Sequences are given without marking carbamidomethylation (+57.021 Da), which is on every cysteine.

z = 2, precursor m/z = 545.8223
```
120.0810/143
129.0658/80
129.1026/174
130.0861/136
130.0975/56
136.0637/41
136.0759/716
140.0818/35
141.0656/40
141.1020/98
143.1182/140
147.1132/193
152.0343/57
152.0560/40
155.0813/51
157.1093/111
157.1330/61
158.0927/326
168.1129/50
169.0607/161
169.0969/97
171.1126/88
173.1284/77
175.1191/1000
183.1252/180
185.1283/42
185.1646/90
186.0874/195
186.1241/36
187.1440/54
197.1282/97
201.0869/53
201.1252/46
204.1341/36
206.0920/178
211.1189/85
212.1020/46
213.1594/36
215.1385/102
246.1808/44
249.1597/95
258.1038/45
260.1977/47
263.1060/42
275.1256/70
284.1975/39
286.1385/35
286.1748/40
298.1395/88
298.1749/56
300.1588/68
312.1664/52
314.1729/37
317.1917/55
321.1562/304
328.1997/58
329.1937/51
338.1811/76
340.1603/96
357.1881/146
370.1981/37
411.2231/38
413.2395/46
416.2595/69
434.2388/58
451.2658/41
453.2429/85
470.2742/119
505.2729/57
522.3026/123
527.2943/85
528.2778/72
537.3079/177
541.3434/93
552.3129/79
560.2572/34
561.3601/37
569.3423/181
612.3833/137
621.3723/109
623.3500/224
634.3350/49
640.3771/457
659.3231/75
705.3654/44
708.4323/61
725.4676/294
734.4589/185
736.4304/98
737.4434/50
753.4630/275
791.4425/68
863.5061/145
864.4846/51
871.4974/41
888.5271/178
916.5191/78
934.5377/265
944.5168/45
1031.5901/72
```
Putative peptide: RAELVALYR
Estimated probability: 99%
Other possibilities: -
Modified residues: none
Molecular formula: C49H83N15O13
Theoretical neutral mass: 1089.6295 Da
Precursor error: +0.5 ppm
Matched intensity: 62%
Backbone bonds with an ion: 8 of 8
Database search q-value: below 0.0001
Organism: Proteus mirabilis
Measured neutral mass: 1089.630 Da
Stretches of unproven order: none
Explained peaks:
136.0759: Y immonium
143.1182: int(VA-CO)
157.1093: y1-H2O+
157.1330: int(AL-CO)
158.0927: y1-NH3+
171.1126: int(VA)
175.1191: y1+
185.1283: int(AL)
185.1646: int(LV-CO)
201.0869: int(AE)
211.1189: b2-NH3+
213.1594: int(LV)
284.1975: int(LVA)
314.1729: int(AEL)
321.1562: y2-NH3+
329.1937: a3+
338.1811: y2+
340.1603: b3-NH3+
357.1881: b3+
413.2395: int(AELV)
434.2388: y3-NH3+
451.2658: y3+
453.2429: b4-NH3+
470.2742: b4+
505.2729: y4-NH3+
522.3026: y4+
537.3079: precursor-NH3++
541.3434: a5+
552.3129: b5-NH3+
569.3423: b5+
612.3833: a6+
621.3723: y5+
623.3500: b6-NH3+
640.3771: b6+
725.4676: a7+
734.4589: y6+
736.4304: b7-NH3+
753.4630: b7+
863.5061: y7+
888.5271: a8+
916.5191: b8+
934.5377: y8+

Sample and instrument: Species in the dataset: Candida albicans and Proteus mirabilis HI4320. Conditions of this sample: strain: HI4320; medium: KBM cell culture medium; treatment: none (unconditioned medium); time: 5 h. Protease: trypsin. The peptides were measured on Q Exactive HF.